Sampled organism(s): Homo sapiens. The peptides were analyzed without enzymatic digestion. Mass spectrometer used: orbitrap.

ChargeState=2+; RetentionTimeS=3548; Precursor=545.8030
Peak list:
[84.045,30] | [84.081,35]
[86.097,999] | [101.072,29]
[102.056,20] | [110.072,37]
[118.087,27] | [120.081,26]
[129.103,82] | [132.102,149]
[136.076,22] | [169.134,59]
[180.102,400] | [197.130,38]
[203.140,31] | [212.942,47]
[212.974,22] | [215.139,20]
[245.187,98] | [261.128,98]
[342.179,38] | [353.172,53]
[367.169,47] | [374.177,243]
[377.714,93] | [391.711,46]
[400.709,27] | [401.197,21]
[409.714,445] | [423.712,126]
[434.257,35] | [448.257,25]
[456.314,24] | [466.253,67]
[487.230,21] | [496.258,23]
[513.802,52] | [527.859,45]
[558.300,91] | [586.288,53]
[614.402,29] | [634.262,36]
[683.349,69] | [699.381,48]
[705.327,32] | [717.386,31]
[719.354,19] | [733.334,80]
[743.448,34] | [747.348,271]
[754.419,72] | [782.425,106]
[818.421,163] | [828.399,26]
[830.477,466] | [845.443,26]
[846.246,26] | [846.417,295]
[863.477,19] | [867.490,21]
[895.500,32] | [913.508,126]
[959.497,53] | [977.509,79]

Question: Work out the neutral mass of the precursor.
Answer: From (m/z − 1.00728) × 2 we get 1089.591 Da.

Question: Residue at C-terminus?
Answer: It is leucine or isoleucine (L/I).

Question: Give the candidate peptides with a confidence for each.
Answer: IM(ox)SERNVLL
Estimated confidence: near certain

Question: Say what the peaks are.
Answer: imm E-H2O (84.045), imm L/I (86.097), imm E (102.056), y1 (132.102), b2-CH4SO (197.130), y2 (245.187), b2 (261.128), b6++ (374.177), b7++ (423.712), internal-SERN (487.230), prec-CH4SO++ (513.802), y5 (614.402), b6-CH4SO (683.349), a6 (719.354), y6 (743.448), b6 (747.348), a7 (818.421), b7-H2O (828.399), y7 (830.477), b7 (846.417), b8-CH4SO (895.500), y8-CH4SO (913.508), b8 (959.497), y8 (977.509)